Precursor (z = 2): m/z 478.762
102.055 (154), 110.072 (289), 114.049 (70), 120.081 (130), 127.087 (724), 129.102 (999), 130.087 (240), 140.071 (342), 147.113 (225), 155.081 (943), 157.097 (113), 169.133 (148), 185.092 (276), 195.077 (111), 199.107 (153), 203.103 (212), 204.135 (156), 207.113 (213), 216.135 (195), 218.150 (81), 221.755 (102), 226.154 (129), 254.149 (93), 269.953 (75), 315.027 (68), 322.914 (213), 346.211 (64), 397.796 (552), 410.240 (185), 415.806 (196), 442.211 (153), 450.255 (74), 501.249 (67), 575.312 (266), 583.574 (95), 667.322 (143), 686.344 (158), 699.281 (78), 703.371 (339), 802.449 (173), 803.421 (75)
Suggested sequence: GPVQTQAAGK
How sure: 0.99
Monoisotopic mass: 955.5087 Da
Explained intensity: 51%
Backbone bonds with an ion: 7 of 9
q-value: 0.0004
Order not shown by the fragments: T5-Q6
Ions assigned: a2 (127.087), y1-H2O (129.102), y1-NH3 (130.087), y1 (147.113), b2 (155.081), y2 (204.135), a3 (226.154), b3 (254.149), y4 (346.211), y9²⁺ (450.255), y6 (575.312), y7-NH3 (686.344), y7 (703.371), y8 (802.449)

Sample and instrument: The sample was digested using trypsin. The mass spectrometer used for acquisition was Orbitrap Fusion. Note that fragments of known charge are reported as if singly charged.